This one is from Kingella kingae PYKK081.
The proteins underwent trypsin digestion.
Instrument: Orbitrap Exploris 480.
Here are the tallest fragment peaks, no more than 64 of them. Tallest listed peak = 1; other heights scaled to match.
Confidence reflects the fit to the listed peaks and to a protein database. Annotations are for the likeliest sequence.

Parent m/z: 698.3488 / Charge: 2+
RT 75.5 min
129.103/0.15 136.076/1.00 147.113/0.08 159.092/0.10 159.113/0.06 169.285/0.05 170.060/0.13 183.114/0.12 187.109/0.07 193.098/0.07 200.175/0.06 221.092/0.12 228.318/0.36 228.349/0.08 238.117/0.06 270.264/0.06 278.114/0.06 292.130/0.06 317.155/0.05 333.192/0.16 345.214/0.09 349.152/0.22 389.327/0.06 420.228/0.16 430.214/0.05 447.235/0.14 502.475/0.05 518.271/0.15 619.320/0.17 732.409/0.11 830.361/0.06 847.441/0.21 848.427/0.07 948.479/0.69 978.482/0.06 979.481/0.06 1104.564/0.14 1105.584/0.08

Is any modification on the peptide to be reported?
No, there is none to report.

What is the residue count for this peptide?
Residue count: 13.

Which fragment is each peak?
y(1) at 147.113 | y(2) at 333.192 | y(3) at 447.235 | y(4) at 518.271 | y(5) at 619.320 | y(6) at 732.409 | y(7) at 847.441 | y(8) at 948.479 | y(10) at 1104.564 | b(3) at 292.130 | b(4) at 349.152 | y(1)-18 at 129.103 | b(5)-18 at 430.214 | int GY-28 at 193.098 | int GY at 221.092 | int GYG at 278.114 | imm. Y at 136.076 | imm. W at 159.092

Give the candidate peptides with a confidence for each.
- AGYGVTDITANWK	99%